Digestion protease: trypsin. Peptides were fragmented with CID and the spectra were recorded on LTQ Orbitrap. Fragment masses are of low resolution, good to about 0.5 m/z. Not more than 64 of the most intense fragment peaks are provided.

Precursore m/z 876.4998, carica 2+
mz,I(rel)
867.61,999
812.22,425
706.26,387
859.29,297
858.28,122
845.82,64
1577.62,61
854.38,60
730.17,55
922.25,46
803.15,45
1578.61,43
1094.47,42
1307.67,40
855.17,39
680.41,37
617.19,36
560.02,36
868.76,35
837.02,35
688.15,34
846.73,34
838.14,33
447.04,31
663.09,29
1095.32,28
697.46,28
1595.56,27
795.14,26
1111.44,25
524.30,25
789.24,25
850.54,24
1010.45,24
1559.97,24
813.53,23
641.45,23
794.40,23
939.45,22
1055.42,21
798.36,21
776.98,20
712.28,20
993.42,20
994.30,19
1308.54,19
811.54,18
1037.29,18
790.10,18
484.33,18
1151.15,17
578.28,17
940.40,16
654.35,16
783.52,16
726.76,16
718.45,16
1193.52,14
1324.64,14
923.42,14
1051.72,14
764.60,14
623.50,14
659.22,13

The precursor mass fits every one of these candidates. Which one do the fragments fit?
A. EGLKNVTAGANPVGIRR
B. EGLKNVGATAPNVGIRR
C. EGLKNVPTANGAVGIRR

A: EGLKNVTAGANPVGIRR. Totals of matched b and y ions: 17 for A, 12 for B and 11 for C.

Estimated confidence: almost certain
Marked peaks: 524.30 is b5-H2O | 641.45 is b6 | 663.09 is y13++ | 680.41 is y6-NH3 | 697.46 is y6 | 794.40 is y7-NH3 | 811.54 is y7 | 812.22 is y16++ | 813.53 is b8 | 867.61 is prec-H2O++ | 939.45 is y9 | 940.40 is y9 13C | 1010.45 is y10 | 1055.42 is b11 | 1094.47 is y11-NH3 | 1095.32 is y11-NH3 13C | 1307.67 is y13-NH3 | 1308.54 is y13-NH3 13C | 1559.97 is b16-H2O